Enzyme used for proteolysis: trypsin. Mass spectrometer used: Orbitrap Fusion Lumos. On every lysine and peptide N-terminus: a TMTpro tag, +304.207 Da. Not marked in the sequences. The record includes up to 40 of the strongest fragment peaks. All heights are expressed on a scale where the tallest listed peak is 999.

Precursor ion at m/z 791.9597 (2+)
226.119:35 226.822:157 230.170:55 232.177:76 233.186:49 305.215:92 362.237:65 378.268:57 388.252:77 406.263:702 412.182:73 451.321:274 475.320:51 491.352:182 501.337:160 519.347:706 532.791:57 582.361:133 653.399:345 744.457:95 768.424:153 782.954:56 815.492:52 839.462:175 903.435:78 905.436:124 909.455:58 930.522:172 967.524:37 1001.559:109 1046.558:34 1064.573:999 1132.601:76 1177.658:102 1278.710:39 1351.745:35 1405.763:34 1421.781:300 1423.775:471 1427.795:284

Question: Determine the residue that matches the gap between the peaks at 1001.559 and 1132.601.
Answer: The step is 131.042; methionine (M) has residue mass 131.040 and matches it.

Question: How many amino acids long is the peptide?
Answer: 9 amino acid residues.

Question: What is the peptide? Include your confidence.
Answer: TIPQADAMK
Certainty: secure

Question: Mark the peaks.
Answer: 226.119 -> int(PQ), 305.215 -> intact tag, 378.268 -> a_1, 406.263 -> b_1, 412.182 -> int(PQAD), 451.321 -> y_1, 491.352 -> a_2, 501.337 -> b_2-H2O, 519.347 -> b_2, 532.791 -> y_7 2+, 582.361 -> y_2, 653.399 -> y_3, 744.457 -> b_4, 768.424 -> y_4, 782.954 -> precursor-H2O 2+, 815.492 -> b_5, 839.462 -> y_5, 930.522 -> b_6, 967.524 -> y_6, 1001.559 -> b_7, 1046.558 -> y_7-H2O, 1064.573 -> y_7, 1132.601 -> b_8, 1177.658 -> y_8

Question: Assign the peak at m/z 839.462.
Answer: m/z 839.462 is y_5: the last 5 residues (ADAMK), charge 1+.

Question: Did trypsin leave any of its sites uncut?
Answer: No, none.